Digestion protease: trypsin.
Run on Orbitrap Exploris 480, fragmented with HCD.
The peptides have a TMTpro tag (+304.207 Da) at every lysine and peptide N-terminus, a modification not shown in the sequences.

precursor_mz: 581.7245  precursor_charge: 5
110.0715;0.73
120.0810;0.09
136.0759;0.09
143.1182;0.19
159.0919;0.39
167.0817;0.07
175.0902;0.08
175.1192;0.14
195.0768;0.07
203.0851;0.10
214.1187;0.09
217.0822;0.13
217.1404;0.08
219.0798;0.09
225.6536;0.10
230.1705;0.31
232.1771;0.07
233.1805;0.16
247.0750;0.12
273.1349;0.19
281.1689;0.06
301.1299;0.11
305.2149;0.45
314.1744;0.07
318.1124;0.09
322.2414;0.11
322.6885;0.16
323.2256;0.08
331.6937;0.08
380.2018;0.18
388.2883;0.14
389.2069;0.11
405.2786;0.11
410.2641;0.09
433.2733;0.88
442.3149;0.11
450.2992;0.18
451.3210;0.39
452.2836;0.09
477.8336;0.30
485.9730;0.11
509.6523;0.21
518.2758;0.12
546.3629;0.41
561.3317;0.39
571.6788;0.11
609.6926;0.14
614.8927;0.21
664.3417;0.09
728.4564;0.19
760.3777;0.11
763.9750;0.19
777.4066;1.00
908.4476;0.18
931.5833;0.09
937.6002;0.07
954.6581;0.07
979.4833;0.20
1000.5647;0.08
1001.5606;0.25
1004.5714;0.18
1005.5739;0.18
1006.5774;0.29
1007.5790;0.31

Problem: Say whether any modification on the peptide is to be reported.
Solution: No reportable modification.

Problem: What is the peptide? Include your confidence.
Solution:
  QQTDMAVNWAGGLHHAKK, probability 99%

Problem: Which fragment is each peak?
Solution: 451.3210: y1, 442.3149: y2++, 954.6581: y3, 477.8336: y3++, 546.3629: y4++, 614.8927: y5++, 410.2641: y5+++, 728.4564: y8++, 485.9730: y8+++, 763.9750: y9++, 509.6523: y9+++, 571.6788: y10+++, 609.6926: y11+++, 433.2733: b1, 561.3317: b2, 777.4066: b4, 908.4476: b5, 979.4833: b6, 760.3777: b4-NH3, 405.2786: a1, 175.0902: internal MA-CO, 203.0851: internal MA, 214.1187: internal VN, 217.0822: internal TD, 219.0798: internal DM-CO, 247.0750: internal DM, 273.1349: internal NW-CO, 301.1299: internal NW, 318.1124: internal DMA, 110.0715: H immonium, 159.0919: W immonium, 305.2149: tag ion